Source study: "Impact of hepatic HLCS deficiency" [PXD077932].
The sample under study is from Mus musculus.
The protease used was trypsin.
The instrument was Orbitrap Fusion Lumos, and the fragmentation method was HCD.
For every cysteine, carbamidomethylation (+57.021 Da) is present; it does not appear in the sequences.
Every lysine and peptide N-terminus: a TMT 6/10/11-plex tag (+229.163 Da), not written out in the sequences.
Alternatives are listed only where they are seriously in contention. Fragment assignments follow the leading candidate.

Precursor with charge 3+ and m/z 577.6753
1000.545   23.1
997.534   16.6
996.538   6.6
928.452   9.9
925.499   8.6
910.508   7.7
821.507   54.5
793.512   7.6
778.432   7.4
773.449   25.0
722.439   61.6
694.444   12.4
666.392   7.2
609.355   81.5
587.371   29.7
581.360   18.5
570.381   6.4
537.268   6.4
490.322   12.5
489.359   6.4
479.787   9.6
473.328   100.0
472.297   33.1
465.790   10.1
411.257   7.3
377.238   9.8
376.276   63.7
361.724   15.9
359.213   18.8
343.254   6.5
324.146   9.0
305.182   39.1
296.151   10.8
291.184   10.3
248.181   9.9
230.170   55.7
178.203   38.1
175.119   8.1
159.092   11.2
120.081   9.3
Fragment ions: 376.276 [y1] | 473.328 [y2] | 587.371 [y3] | 773.449 [y4] | 910.508 [y5] | 359.213 [b1] | 472.297 [b2] | 609.355 [b3] | 305.182 [b3++] | 722.439 [b4] | 361.724 [b4++] | 821.507 [b5] | 411.257 [b5++] | 479.787 [b6++] | 581.360 [a3] | 694.444 [a4] | 793.512 [a5] | 296.151 [int(HW-CO)] | 324.146 [int(HW)] | 159.092 [W immonium] | 230.170 [cleaved tag]
Peptide call: ELHLVHWNPK (prob. 99%)
PTMs: only the fixed ones | Precursor mass error: +0.4 ppm | Matched intensity: 76% | Source protein: Carbonic anhydrase 3 (Ca3, P16015) | Species: Mus musculus | Observed mass: 1730.004 Da